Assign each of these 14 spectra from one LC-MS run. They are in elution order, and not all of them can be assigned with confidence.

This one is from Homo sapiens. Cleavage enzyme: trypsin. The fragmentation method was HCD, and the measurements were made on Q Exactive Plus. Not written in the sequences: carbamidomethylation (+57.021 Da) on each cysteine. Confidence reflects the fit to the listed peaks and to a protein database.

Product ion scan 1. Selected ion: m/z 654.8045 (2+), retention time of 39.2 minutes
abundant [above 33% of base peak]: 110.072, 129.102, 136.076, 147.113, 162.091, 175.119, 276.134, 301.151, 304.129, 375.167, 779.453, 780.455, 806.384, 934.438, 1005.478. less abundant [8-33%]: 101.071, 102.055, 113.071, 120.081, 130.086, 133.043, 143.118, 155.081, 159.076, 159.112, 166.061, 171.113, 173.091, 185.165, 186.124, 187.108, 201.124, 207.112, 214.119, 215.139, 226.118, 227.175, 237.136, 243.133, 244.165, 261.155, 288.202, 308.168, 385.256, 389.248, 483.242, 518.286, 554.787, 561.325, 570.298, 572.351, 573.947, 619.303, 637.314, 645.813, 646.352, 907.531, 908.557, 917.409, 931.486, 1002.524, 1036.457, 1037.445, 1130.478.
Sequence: [Delta:H(2)C(2)]-YNAQCQETIR - probable, 85%
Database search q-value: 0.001 | Stretches of unproven order: Y1-N2, Q6-E7
Interpreted peaks: 1005.478: y8 | 175.119: y1 | 304.129: b2 | 136.076: Imm-Y | 806.384: y6 | 276.134: a2 | 162.091: a1 | 375.167: b3 | 934.438: y7 | 646.352: y5 | 102.055: Imm-E | 101.071: Imm-Q | 917.409: y7-NH3 | 389.248: y3 | 288.202: y2 | 133.043: Imm-C(cam)

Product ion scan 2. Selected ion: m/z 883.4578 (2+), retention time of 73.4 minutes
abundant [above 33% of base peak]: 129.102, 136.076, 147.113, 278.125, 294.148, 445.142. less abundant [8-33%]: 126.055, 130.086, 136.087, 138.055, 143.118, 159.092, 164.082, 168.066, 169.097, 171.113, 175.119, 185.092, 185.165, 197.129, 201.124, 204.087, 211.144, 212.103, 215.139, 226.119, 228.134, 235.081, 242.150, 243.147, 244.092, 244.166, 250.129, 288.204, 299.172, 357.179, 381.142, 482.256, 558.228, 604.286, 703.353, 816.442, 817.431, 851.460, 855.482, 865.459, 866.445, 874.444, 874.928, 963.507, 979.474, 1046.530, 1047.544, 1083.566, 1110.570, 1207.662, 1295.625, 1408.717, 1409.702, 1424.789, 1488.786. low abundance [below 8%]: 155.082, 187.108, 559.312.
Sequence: [Delta:H(2)C(2)]-HNPTGAVLFM[Oxidation]GQINKP - favoured, 80%
Interpreted peaks: 278.125: b2 | 1488.786: y14 | 703.353: b7 | 164.082: b1 | 851.460: prec-CH4SO^2 | 816.442: b8 | 963.507: b9 | 244.166: y2 | 136.087: a1 | 874.444: prec-H2O^2 | 1424.789: y14-CH4SO | 228.134: internal GAV | 1046.530: y9-NH3 | 482.256: b9^2 | 1295.625: b12 | 1408.717: b13 | 604.286: b6 | 299.172: internal GQI | 250.129: a2

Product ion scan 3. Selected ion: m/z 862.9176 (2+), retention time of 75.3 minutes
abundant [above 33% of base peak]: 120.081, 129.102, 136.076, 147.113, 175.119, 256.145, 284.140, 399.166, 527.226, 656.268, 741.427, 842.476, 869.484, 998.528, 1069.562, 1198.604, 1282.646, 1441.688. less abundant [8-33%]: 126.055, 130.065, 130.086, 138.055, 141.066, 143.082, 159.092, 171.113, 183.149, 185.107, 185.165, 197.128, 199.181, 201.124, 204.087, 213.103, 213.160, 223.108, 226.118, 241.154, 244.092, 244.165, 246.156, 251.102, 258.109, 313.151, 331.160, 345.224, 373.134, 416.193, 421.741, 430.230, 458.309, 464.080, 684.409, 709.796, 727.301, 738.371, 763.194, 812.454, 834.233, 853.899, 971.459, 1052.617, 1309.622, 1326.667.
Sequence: [Delta:H(2)C(2)]-AWDQEAEGAGPELGLR - probable, 85%
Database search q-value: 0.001 | Stretches of unproven order: A1-W2, G8-A9, P11-E12, G14-L15
Interpreted peaks: 869.484: y9 | 284.140: b2 | 256.145: a2 | 175.119: y1 | 741.427: y7 | 1069.562: y11 | 656.268: b5 | 998.528: y10 | 1441.688: y14 | 399.166: b3 | 1198.604: y12 | 527.226: b4 | 159.092: Imm-W | 345.224: y3 | 258.109: internal QE | 684.409: y6 | 1326.667: y13 | 458.309: y4 | 244.092: internal DQ | 727.301: b6 | 373.134: internal DQE | 226.118: internal AGP | 171.113: internal LG

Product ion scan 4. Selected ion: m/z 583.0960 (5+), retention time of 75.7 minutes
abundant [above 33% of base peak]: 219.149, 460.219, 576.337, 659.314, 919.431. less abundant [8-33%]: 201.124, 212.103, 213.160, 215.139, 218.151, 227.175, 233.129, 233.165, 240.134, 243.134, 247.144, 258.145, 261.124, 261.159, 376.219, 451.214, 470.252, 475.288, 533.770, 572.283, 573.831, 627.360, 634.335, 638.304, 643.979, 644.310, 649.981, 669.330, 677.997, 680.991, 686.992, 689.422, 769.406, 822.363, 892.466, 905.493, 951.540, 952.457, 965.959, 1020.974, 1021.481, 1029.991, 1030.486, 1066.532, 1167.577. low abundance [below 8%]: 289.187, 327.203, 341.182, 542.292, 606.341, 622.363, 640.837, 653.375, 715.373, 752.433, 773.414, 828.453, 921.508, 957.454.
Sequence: EKDNDLHWEPIRDPAGGQYLTVSAAK with an M+1 precursor - probable, 85%
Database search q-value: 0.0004 | Stretches of unproven order: E1-K2, D3-G17, A25-K26
Interpreted peaks: 576.337: y6 | 376.219: y4 | 1030.486: b18^2 isotope | 644.310: b17^3 | 258.145: b2 | 201.124: y2-NH3 | 1029.991: b18^2 | 475.288: y5 | 689.422: y7 | 1021.481: b18-NH3^2 | 240.134: b2-H2O | 218.151: y2 | 965.959: b17^2 | 686.992: b18^3 | 1020.974: b18-H2O^2 | 289.187: y3 | 957.454: b17-NH3^2

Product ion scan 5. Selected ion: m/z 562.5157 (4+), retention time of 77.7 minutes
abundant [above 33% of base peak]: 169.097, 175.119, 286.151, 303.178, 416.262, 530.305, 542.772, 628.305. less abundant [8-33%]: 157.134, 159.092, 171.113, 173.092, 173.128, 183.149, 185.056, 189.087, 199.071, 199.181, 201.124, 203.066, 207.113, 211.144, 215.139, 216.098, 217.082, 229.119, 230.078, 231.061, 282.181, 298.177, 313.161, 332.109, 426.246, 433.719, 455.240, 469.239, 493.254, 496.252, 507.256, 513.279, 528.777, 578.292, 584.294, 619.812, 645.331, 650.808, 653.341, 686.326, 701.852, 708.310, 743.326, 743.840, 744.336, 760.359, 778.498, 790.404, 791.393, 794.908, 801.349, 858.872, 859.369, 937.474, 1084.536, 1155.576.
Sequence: APLSFHHFFATDDDDNLQR with an M+1 precursor - secure, 99%
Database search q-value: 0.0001 | Stretches of unproven order: A1-P2, S4-H6, T11-D12
Interpreted peaks: 303.178: y2 | 175.119: y1 | 416.262: y3 | 530.305: y4 | 169.097: b2 | 286.151: y2-NH3 | 542.772: b9^2 | 628.305: y5-NH3 | 645.331: y5 | 513.279: y4-NH3 | 578.292: b10^2 | 201.124: internal LS | 183.149: internal PL-CO | 231.061: internal DD | 217.082: internal TD | 686.326: b12^2 | 469.239: b8^2 | 744.336: b13^2 isotope | 211.144: internal PL | 743.840: b13^2 | 619.812: b11-H2O^2 | 937.474: b8 | 173.128: internal LS-CO | 743.326: y6-NH3 | 790.404: b7 | 859.369: b15^2 isotope | 203.066: internal DD-CO | 199.071: internal TD-H2O | 189.087: internal TD-CO | 760.359: y6 | 1084.536: b9 | 313.161: b8^3 | 653.341: b6 | 173.092: internal AT | 858.872: b15^2 | 1155.576: b10 | 801.349: b14^2 | 230.078: internal DN | 332.109: internal TDD | 282.181: b3 | 298.177: internal PLS

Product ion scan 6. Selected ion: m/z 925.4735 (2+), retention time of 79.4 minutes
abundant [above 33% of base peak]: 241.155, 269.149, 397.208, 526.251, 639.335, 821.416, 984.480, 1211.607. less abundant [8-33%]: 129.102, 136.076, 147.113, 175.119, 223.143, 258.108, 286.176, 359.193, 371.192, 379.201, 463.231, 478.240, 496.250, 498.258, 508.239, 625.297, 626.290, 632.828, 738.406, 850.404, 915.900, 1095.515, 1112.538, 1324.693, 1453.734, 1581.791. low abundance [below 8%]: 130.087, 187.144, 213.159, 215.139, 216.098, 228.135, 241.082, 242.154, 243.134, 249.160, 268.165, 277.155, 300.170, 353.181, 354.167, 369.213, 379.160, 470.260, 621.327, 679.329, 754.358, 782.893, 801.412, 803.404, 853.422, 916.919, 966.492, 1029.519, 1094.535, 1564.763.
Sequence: [Delta:H(2)C(2)]-ELQELVQYPVEHPDK - probable, 90%
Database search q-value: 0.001 | Stretches of unproven order: E1-L2, P9-V10, P13-D14
Interpreted peaks: 526.251: b4 | 821.416: y7 | 397.208: b3 | 241.155: a2 | 1211.607: y10 | 639.335: b5 | 269.149: b2 | 984.480: y8 | 1095.515: y9-NH3 | 359.193: y3 | 1112.538: y9 | 258.108: internal QE | 1324.693: y11 | 1453.734: y12 | 496.250: y4 | 371.192: internal LQE | 738.406: b6 | 136.076: Imm-Y | 147.113: y1 | 463.231: internal PVEH | 379.201: b3-H2O | 129.102: y1-H2O | 498.258: a4 | 478.240: y4-H2O | 508.239: b4-H2O | 1581.791: y13 | 625.297: y5 | 1094.535: y9-H2O | 1029.519: b8 | 1564.763: y13-NH3 | 215.139: internal EL-CO | 130.087: y1-NH3 | 213.159: internal LV | 353.181: internal LQE-H2O | 228.135: internal VQ | 369.213: a3 | 470.260: internal QELV | 782.893: y13-NH3^2 | 243.134: internal EL | 803.404: y7-H2O | 621.327: b5-H2O

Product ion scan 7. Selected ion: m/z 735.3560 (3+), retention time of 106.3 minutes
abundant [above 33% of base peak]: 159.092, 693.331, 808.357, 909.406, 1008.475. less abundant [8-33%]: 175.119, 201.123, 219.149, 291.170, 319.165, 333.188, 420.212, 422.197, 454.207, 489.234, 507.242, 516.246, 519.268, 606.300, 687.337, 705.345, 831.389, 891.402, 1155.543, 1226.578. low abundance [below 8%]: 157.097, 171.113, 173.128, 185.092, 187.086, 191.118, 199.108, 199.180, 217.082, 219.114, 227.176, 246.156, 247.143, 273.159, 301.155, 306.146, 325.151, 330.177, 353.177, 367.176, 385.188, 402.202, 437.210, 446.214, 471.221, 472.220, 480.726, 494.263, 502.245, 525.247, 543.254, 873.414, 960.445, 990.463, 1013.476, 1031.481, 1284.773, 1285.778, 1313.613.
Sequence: [Acetyl]-IYTSPTWSAFVTDSSWSAR - favoured, 75%
Interpreted peaks: 909.406: y8 | 159.092: Imm-W | 1008.475: y9 | 693.331: y6 | 808.357: y7 | 1155.543: y10 | 291.170: a2 | 489.234: b4-H2O | 175.119: y1 | 319.165: b2 | 507.242: b4 | 333.188: y3 | 519.268: y4 | 606.300: y5 | 219.149: internal FV-CO | 201.123: internal VT | 687.337: b6-H2O | 705.345: b6 | 1226.578: y11 | 420.212: b3 | 891.402: y8-H2O | 402.202: b3-H2O | 301.155: b2-H2O | 173.128: internal VT-CO | 873.414: b7-H2O | 1313.613: y12 | 960.445: b8-H2O | 1031.481: b9-H2O | 157.097: internal SP-CO | 472.220: internal SPTW | 246.156: y2 | 199.108: internal PT | 185.092: internal SP | 171.113: internal PT-CO | 385.188: internal PTW | 247.143: internal FV | 219.114: internal AF | 990.463: y9-H2O | 367.176: internal PTW-H2O | 543.254: internal PTWSA | 306.146: internal SAF | 191.118: internal AF-CO | 217.082: internal TD | 502.245: y4-NH3

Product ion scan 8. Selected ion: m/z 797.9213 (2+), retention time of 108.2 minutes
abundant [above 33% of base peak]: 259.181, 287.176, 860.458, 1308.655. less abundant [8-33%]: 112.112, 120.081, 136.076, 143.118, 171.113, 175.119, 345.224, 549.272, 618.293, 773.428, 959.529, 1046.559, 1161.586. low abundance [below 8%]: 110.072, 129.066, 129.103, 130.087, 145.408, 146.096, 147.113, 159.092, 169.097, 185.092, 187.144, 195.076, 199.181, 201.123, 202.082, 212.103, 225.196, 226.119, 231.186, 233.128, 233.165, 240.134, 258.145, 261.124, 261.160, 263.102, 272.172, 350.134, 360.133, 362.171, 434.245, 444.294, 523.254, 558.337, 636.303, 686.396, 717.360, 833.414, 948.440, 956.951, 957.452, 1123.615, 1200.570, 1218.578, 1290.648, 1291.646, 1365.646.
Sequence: [Delta:H(2)C(2)]-FLFDSVSSQNVGLR - favoured, 75%
Interpreted peaks: 259.181: a2 | 287.176: b2 | 1308.655: y12 | 860.458: y8 | 1161.586: y11 | 1046.559: y10 | 120.081: Imm-F | 959.529: y9 | 171.113: internal GL | 175.119: y1 | 549.272: b4 | 773.428: y7 | 618.293: b5-H2O | 345.224: y3 | 143.118: internal GL-CO | 146.096: a1 | 434.245: b3 | 636.303: b5 | 261.160: internal LF | 686.396: y6 | 350.134: internal FDS | 1291.646: y12-H2O isotope | 558.337: y5 | 1290.648: y12-H2O | 233.165: internal LF-CO | 444.294: y4 | 717.360: b6-H2O | 263.102: internal FD

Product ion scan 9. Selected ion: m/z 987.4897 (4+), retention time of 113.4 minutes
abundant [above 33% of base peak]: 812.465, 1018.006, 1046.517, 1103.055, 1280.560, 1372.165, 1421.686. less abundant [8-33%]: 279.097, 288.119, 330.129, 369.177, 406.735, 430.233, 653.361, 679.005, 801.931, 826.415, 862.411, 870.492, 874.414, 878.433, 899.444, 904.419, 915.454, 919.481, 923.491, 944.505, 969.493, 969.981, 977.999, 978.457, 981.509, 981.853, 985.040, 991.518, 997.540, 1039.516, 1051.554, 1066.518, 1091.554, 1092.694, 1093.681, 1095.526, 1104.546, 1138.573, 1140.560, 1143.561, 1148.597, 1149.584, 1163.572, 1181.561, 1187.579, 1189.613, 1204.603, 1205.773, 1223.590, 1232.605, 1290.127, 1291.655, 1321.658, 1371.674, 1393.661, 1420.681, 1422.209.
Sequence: GISEAGFLDDVVYDSTALGPGYDRPFQFDPSVREPK with an M+2 precursor - probable, 90%
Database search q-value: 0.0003 | Stretches of unproven order: G1-V12, S15-T16, G21-D23, R24-F26, Q27-D29, P30-K36
Interpreted peaks: 812.465: y7 | 1046.517: y18^2 | 1018.006: y17^2 | 1372.165: b26^2 | 1103.055: y19^2 | 1371.674: y24^2 | 1290.127: y23^2 | 1138.573: y20^2 | 969.493: y16^2 | 406.735: y7^2 | 1223.590: y22-H2O^2 | 288.119: internal SEA | 679.005: y17^3 | 1232.605: y22^2 | 801.931: y13^2 | 330.129: internal DDV | 279.097: internal YD | 369.177: b4-H2O

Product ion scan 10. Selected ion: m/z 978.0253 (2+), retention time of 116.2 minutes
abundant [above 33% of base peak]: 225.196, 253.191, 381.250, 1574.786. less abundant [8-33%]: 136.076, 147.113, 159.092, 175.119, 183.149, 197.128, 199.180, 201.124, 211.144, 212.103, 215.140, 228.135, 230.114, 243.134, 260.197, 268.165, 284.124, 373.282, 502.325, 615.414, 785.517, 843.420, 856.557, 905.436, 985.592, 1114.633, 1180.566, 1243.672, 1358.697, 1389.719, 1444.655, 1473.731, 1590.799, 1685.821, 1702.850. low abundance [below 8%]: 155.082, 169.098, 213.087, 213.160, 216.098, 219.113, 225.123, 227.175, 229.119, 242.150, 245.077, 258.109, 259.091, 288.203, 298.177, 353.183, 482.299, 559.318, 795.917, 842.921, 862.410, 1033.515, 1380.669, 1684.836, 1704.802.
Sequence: [Delta:H(2)C(2)]-LLQTDDEEEAGLLELLK - favoured, 80%
Interpreted peaks: 225.196: a2 | 253.191: b2 | 1574.786: y14 | 381.250: b3 | 1685.821: y15-NH3 | 1702.850: y15 | 1473.731: y13 | 147.113: y1 | 785.517: y7 | 856.557: y8 | 1358.697: y12 | 502.325: y4 | 373.282: y3 | 615.414: y5 | 260.197: y2 | 212.103: internal QT-H2O | 985.592: y9 | 243.134: internal LE | 230.114: internal QT | 1243.672: y11 | 843.420: y15-NH3^2 | 215.140: internal LE-CO | 199.180: internal LL-CO | 1114.633: y10 | 242.150: internal LQ | 227.175: internal LL | 245.077: internal DE | 482.299: b4 | 842.921: y15-H2O^2 | 259.091: internal EE | 258.109: internal EAG | 225.123: internal LE-H2O | 1684.836: y15-H2O

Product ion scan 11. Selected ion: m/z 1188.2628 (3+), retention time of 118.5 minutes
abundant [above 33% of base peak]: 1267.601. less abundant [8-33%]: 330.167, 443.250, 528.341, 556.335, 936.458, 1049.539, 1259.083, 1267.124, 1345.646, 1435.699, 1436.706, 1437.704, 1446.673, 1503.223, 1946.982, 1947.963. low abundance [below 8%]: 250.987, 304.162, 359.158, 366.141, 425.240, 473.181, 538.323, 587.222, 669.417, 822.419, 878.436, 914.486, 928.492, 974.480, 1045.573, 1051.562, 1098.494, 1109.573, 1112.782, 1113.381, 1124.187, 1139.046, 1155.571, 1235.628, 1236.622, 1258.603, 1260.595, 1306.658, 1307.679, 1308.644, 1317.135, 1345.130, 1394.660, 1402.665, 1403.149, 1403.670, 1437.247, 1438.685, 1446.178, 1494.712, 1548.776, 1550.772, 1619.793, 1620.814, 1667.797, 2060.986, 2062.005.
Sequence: LLTDIISDGVPCSQN[Deamidated]PTEAIEAWINFNKEER with an M+2 precursor - favoured, 75% / LLTDIISDGVPCSQ[Deamidated]NPTEAIEAWINFNKEER with an M+2 precursor - outside chance, 15%
Interpreted peaks (first sequence): 1267.601: y21^2 | 443.250: b4 | 556.335: b5 | 1446.673: y25^2 | 1503.223: y26^2 | 1345.646: y23^2 | 1437.704: y11 2nd isotope | 936.458: y7 | 330.167: internal LTD | 1436.706: y11 isotope | 1259.083: y21-NH3^2 | 528.341: a5 | 1049.539: y8 | 1435.699: y11 | 1946.982: y16 | 1236.622: y9 isotope | 1235.628: y9 | 1258.603: y21-H2O^2 | 1619.793: y13 | 359.158: internal SDGV | 1306.658: y10 | 304.162: y2 | 1548.776: y12 | 538.323: b5-H2O | 928.492: b9 | 1139.046: y19^2 | 1403.149: y24^2 | 425.240: b4-H2O | 1667.797: y29^2 | 669.417: b6 | 2062.005: y17 | 1494.712: y26-NH3^2 | 1317.135: y22^2 | 822.419: y6 | 473.181: internal PCSQ

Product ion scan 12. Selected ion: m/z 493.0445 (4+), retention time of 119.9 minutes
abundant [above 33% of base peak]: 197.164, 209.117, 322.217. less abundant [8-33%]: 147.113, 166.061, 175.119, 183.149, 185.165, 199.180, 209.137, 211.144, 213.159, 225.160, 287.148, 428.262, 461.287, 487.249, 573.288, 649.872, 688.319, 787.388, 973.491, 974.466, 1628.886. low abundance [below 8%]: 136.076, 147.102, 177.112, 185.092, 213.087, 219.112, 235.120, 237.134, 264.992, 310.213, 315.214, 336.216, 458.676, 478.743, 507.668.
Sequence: [Delta:H(2)C(2)]-VVVHPLVLLSVVDHFNR - probable, 85%
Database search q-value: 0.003 | Stretches of unproven order: V1-V2, V3-H4, P5-L6, V7-L9, S10-V11, H14-N16
Interpreted peaks: 197.164: a2 | 461.287: b4 | 573.288: y4 | 688.319: y5 | 487.249: y8^2 | 225.160: b2 | 175.119: y1 | 287.148: y4^2 | 787.388: y6 | 973.491: y8 | 649.872: y11^2 | 1628.886: y14-NH3 | 336.216: b6^2 | 310.213: internal PLV

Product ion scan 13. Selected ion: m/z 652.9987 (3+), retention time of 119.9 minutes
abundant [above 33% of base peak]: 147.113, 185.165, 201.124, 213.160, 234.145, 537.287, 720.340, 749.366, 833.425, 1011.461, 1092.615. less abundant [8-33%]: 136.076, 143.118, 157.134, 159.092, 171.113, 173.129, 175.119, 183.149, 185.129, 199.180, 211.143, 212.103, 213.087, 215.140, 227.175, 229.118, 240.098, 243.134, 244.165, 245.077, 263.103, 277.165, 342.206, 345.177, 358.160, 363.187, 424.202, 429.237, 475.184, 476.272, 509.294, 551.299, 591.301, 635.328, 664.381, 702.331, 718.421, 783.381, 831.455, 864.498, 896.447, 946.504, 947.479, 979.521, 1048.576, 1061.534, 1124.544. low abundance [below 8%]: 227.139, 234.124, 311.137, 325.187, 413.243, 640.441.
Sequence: [Delta:H(2)C(2)]-HLM[Oxidation]LPDFDLLEDIESK - favoured, 75%
Interpreted peaks: 1011.461: b8 | 720.340: y6 | 537.287: b4 | 833.425: y7 | 749.366: b6 | 234.145: y2 | 201.124: internal DL-CO | 147.113: y1 | 424.202: b3 | 591.301: y5 | 475.184: internal PDFD | 1124.544: b9 | 358.160: internal LED | 199.180: internal LL-CO | 213.087: internal PD | 229.118: internal DL | 215.140: internal LE-CO | 243.134: internal LE | 345.177: y3-H2O | 476.272: y4 | 1061.534: y9 | 509.294: a4 | 946.504: y8 | 263.103: internal DF | 227.175: internal LL | 363.187: y3 | 277.165: b2 | 183.149: internal LP-CO | 245.077: internal ED | 702.331: y6-H2O | 211.143: internal LP

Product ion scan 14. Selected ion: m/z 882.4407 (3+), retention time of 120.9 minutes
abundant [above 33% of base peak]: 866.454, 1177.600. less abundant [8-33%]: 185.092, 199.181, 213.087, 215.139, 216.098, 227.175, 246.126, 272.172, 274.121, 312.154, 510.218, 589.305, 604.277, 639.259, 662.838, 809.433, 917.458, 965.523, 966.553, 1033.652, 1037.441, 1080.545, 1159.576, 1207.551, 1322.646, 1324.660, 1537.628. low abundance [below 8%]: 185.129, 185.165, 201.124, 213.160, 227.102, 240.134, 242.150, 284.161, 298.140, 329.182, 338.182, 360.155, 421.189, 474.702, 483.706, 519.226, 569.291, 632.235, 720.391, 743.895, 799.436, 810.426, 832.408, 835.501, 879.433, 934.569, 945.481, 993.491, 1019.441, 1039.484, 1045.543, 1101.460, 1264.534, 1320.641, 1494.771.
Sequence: CLFAM[Oxidation]PETAIGLFPDVGGGYFLPR with an M+1 precursor - secure, 99%
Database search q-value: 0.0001 | Stretches of unproven order: C1-L2, A4-M5, P6-A9, G18-L22, P23-R24
Interpreted peaks: 1177.600: y11 | 866.454: y8 | 965.523: y9 | 213.087: internal PD | 589.305: y11^2 | 272.172: y2 | 1207.551: b11 | 1080.545: y10 | 1037.441: b9 | 1324.660: y12 | 639.259: b5 | 274.121: b2 | 809.433: y7 | 312.154: internal PDV | 1322.646: prec^2 | 1159.576: y11-H2O | 662.838: y12^2 | 185.092: internal PD-CO | 246.126: a2 | 1019.441: b9-H2O | 1494.771: y14 | 360.155: internal FPD | 569.291: internal PETAIG | 1320.641: b12 | 242.150: internal AIG | 227.102: internal PE | 185.129: internal AI | 421.189: b3